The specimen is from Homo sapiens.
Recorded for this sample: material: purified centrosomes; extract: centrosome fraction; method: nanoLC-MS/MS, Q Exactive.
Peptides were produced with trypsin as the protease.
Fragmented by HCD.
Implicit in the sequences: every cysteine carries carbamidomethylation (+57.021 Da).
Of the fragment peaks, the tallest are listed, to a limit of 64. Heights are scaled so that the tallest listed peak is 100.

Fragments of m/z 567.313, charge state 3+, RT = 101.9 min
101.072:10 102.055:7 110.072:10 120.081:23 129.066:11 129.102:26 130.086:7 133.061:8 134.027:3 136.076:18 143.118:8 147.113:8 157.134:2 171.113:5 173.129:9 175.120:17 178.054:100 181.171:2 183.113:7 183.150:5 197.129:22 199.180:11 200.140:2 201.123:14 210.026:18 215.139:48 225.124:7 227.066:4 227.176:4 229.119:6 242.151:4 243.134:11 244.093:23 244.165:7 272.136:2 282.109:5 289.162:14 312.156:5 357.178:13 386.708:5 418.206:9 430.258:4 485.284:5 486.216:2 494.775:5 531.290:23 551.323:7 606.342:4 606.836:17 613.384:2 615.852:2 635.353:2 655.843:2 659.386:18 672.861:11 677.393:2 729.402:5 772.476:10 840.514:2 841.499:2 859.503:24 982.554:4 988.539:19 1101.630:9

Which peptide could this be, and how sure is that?
EILDQLESLKLENR
Conf.: very strong

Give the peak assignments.
m/z 215.139: a2
m/z 859.503: y7
m/z 531.290: y4
m/z 988.539: y8
m/z 659.386: y5
m/z 606.836: y10-NH3++
m/z 175.120: y1
m/z 289.162: y2
m/z 357.178: internal LDQ
m/z 672.861: y11++
m/z 243.134: b2
m/z 772.476: y6
m/z 101.072: imm(Q)
m/z 418.206: y3
m/z 1101.630: y9
m/z 551.323: y9++
m/z 102.055: a1
m/z 225.124: b2-H2O
m/z 729.402: y12++
m/z 494.775: y8++
m/z 606.342: y10-H2O++
m/z 430.258: y7++
m/z 272.136: y2-NH3
m/z 841.499: y7-H2O

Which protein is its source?
Centrosomal protein of 63 kDa (CEP63, Q96MT8), residues 461 to 474.